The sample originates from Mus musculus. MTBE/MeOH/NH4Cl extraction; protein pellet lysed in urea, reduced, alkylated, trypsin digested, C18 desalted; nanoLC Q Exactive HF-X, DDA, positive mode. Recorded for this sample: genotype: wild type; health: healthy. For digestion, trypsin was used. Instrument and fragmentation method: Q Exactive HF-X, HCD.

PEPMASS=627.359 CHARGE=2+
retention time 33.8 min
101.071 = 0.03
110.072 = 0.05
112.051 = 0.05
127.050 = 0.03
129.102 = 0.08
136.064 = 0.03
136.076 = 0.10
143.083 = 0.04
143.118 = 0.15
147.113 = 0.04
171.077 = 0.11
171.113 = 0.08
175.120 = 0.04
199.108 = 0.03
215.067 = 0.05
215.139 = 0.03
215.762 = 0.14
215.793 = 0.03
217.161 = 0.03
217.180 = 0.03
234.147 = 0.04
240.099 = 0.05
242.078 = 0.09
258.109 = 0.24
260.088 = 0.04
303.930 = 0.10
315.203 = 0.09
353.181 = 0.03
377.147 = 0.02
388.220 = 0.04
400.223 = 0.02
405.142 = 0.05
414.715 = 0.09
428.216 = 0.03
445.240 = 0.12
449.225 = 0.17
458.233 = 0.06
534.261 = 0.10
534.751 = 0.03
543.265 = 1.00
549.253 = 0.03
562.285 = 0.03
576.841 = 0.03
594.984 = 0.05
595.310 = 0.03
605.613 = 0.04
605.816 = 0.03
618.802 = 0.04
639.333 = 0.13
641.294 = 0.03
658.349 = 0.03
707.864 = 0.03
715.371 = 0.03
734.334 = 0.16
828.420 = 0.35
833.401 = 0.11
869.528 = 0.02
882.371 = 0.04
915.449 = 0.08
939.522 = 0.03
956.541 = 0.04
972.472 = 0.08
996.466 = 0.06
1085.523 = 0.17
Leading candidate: TPVSEKTPVPAK
Est. probability: 0.90
Lower-ranked matches: none
PTMs: none
Bonds covered: 5 of 11
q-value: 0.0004
Protein match: Ladinin-1 (Lad1, P57016)
Species: Mus musculus
Precursor neutral mass: 1252.703 Da
Residues whose order the peaks leave open: S4-V9, P10-A11
What each peak is: 147.113 [y1], 315.203 [y3], 956.541 [y9], 576.841 [y11^2], 199.108 [b2], 939.522 [b9], 129.102 [y1-H2O], 171.113 [a2]